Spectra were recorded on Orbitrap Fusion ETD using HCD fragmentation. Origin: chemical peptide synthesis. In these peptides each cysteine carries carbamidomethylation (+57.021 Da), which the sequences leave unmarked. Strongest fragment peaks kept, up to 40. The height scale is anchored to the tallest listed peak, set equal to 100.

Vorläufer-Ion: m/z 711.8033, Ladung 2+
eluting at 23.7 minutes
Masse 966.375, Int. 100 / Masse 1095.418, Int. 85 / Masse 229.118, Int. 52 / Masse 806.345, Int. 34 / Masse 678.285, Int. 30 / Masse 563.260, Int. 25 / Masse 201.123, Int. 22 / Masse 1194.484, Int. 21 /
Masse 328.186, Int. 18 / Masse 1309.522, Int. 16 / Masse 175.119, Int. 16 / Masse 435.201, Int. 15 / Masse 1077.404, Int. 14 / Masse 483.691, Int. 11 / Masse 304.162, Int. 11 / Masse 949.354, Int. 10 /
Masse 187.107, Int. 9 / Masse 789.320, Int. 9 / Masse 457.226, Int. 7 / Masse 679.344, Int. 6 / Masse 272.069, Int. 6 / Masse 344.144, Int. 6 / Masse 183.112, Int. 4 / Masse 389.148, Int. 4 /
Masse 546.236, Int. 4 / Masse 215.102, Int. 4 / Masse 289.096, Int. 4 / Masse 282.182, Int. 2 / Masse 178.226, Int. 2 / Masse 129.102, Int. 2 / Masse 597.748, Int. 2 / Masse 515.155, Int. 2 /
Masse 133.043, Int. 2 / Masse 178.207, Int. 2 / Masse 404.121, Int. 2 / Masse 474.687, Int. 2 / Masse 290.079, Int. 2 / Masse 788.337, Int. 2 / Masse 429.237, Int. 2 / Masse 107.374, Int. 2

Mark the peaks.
{"y1 +R": 175.119, "y2 +E": 304.162, "y3 +M": 435.201, "y4 +Q": 563.260, "y5 +D": 678.285, "y6 +Q": 806.345, "y7 +C": 966.375, "y7++": 483.691, "y8 +E": 1095.418, "y9 +V": 1194.484, "y9++": 597.748, "y10 +D": 1309.522, "b2 +LD": 229.118, "b3 +V": 328.186, "b4 +E": 457.226, "y4-NH3": 546.236, "y6-H2O": 788.337, "y6-NH3": 789.320, "y7-NH3": 949.354, "y7-H2O++": 474.687, "y8-H2O": 1077.404, "a2": 201.123, "a4": 429.237, "int. DV-CO": 187.107, "int. DV": 215.102, "int. EC-H2O": 272.069, "int. CQ": 289.096, "int. EC": 290.079, "int. DVE": 344.144, "int. VEC": 389.148, "int. CQD": 404.121, "imm(C(cam))": 133.043}

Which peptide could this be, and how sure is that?
LDVECQDQMER
ID confidence: 99%

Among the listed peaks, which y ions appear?
y1, y2, y3, y4, y5, y6, y7, y8, y9 and y10.

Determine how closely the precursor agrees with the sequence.
Theoretical m/z = 711.8030, thus error = +0.4 ppm.

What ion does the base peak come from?
That's y7 at m/z 966.375, in other words the last 7 residues (CQDQMER), charge 1+.

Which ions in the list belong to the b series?
b2, b3 and b4.